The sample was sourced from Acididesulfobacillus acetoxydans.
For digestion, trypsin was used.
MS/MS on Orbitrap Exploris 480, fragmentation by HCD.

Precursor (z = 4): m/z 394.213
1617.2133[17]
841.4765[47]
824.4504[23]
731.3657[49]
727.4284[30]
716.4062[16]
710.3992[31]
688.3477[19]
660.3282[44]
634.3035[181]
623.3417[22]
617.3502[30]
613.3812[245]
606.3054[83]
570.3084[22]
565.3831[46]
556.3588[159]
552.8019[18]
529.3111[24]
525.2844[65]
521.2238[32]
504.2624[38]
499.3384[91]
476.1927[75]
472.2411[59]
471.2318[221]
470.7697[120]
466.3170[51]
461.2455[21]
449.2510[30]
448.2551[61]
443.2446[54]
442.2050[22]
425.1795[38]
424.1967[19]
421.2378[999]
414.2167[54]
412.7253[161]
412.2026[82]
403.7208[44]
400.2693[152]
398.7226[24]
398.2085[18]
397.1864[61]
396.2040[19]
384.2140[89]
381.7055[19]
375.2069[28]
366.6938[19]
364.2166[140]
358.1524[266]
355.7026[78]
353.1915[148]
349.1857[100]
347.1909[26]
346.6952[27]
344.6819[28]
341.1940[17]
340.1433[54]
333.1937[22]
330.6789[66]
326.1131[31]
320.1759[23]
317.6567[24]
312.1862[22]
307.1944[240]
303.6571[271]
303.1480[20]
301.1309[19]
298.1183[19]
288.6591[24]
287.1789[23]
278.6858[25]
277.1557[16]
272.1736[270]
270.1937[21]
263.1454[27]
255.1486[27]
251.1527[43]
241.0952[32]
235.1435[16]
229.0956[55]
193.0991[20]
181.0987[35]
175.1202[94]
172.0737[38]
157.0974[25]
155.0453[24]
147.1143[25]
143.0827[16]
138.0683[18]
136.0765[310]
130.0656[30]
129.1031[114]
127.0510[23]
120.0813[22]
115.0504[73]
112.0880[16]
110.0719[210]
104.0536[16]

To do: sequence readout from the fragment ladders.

The precursor's neutral mass is 1572.823 Da, given m/z 394.213 and charge 4+.

y series | from C-terminus | start H2O + H+ (19.018):
y1 175.1202: +156.1024 = R
y2 272.1736: +97.0534 = P
y3 400.2693: +128.0957 = K
y4 499.3384: +99.0691 = V
y5 556.3588: +57.0204 = G
y6 613.3812: +57.0224 = G
y7 727.4284: +114.0472 = N
y ion 841.4765: +114.0481 = perhaps N, or G + G
MH+ minus the last y ion: 732.35 = residues left unassigned

b ladder (N-terminus first), start = proton (1.007):
b ion 358.1524: +357.1451 = residues left unassigned
b ion 634.3035: +276.1511 = possibly L/I + Y (order not shown)

The complement of y 841.4765 lies 99.06 from b 634.3035: V

Combined: {357.1451}{276.1511}V{114.0481}NGGVKPR. These steps give only the mass of each gap.

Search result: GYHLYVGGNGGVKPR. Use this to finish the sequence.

The gap of 357.1451 is GYH, calculated 357.144.
The gap of 276.1511 is LY, calculated 276.147.
The gap of 114.0481 is GG, calculated 114.043.
Total: 1572.816 Da calculated, 1572.823 Da from the precursor.

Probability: 0.99
Fragment assignments:
immonium H	110.0719
immonium R-NH3	112.0880
int. GG	115.0504
int. VG-CO	129.1031
immonium Y	136.0765
int. VG	157.0974
int. GN	172.0737
y1	175.1202
a2	193.0991
int. GGN	229.0956
int. HL	251.1527
y2-NH3	255.1486
y2	272.1736
int. LY	277.1557
y5++	278.6858
int. YH	301.1309
y6++	307.1944
b5++	317.6567
b3-H2O	340.1433
y7-NH3++	355.7026
b3	358.1524
y7++	364.2166
y8-NH3++	384.2140
y3	400.2693
y9-NH3++	412.7253
int. YHL	414.2167
y9++	421.2378
y10++	470.7697
y4	499.3384
parent+++	525.2844
y5	556.3588
a5	606.3054
y6	613.3812
b5	634.3035
y7-NH3	710.3992
y7	727.4284
y9-NH3	824.4504
y9	841.4765